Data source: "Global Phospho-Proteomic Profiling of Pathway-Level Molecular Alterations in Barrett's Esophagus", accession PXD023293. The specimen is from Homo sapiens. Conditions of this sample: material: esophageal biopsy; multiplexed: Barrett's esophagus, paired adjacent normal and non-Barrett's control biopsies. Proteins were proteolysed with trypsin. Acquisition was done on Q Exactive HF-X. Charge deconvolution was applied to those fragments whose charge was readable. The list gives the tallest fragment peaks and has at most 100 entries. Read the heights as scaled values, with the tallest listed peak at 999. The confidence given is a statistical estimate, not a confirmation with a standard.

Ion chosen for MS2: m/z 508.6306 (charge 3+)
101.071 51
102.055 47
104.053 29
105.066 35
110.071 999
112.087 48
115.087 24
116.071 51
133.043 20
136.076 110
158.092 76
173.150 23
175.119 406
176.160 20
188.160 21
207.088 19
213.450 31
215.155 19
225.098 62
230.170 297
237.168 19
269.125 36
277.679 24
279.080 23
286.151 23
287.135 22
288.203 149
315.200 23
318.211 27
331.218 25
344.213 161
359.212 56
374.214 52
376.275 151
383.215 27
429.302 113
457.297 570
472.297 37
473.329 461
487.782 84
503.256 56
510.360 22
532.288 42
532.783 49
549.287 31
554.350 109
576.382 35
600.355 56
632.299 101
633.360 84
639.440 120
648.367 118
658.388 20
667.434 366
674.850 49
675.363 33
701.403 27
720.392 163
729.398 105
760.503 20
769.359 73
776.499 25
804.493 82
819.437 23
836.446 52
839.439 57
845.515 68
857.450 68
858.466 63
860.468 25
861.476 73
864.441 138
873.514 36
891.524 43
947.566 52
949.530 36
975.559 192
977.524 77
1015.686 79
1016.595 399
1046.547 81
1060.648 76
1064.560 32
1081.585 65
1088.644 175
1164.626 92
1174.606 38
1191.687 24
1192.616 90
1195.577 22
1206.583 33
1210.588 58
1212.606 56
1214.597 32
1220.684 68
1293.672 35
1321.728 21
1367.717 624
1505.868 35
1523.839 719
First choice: [TMT6plex]-NIPIHSC[Carbamidomethyl]PK[TMT6plex], near certain
Modifications: a TMT 6/10/11-plex tag on the N-terminus, carbamidomethylation on C7 and a TMT 6/10/11-plex tag on K9
Formula: C62[13C]8H116N16[15N]2O17S
Monoisotopic mass: 1522.8696 Da
Precursor mass error: +0.3 ppm
Bond coverage: 8 of 8
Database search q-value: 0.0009
Protein: Optineurin (OPTN, Q96CV9)
Position in protein: 549-557
Precursor neutral mass: 1522.870 Da
Assignments:
m/z 110.071: imm. H
m/z 133.043: imm. C(cam)
m/z 230.170: intact tag
m/z 237.168: y2^2
m/z 344.213: b1
m/z 376.275: y1
m/z 429.302: a2
m/z 457.297: b2
m/z 473.329: y2
m/z 554.350: b3
m/z 633.360: y3
m/z 639.440: a4
m/z 667.434: b4
m/z 720.392: y4
m/z 776.499: a5
m/z 804.493: b5
m/z 839.439: y5-H2O
m/z 857.450: y5
m/z 873.514: b6-H2O
m/z 891.524: b6